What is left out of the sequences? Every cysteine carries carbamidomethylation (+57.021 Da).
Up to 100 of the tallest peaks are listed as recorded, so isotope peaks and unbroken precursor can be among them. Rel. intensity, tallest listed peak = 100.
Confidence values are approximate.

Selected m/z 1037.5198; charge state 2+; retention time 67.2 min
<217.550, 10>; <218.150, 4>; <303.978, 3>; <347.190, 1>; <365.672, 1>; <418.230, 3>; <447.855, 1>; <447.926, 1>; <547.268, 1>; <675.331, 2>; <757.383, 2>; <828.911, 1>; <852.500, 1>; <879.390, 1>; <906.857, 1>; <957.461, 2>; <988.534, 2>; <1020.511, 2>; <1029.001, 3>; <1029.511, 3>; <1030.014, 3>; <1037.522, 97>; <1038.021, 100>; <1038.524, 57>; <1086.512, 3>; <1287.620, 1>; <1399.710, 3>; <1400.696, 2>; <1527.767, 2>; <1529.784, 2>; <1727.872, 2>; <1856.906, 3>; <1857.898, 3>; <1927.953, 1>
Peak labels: y2 +AK 218.150 | y3 +E 347.190 | y4 +A 418.230 | y5 +E 547.268 | y6 +Q 675.331 | y9 +SLL 988.534 | b6 757.383 | b8 +AE 957.461 | b9 +E 1086.512 | b12 +SLL 1399.710 | b13 +Q 1527.767 | b14^2 +E 828.911 | b15 +A 1727.872 | b16 +E 1856.906 | b17 +A 1927.953 | parent-17^2 1029.001 | parent^2 1037.522 | parent-17^2 M+1 1029.511 | parent-17^2 M+2 1030.014 | parent^2 M+1 1038.021 | parent^2 M+2 1038.524 | b16 M+1 1857.898
Ranking: {"RITEEQAEESLLQEAEAK": "99%"}
Elemental formula: C86H144N24O35 | Calculated mass: 2073.0226 Da | Precursor error: +1.2 ppm | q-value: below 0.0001 | Taxon: Bos taurus | Residues whose order the peaks leave open: R1-Q6, A7-E8, S10-L12

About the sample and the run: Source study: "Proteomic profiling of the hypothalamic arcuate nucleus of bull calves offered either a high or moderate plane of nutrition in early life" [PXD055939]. The sample was sourced from Bos taurus. The sample: material: hypothalamic arcuate nucleus. The digest was prepared with trypsin. Instrument: Q Exactive HF; fragmentation: HCD.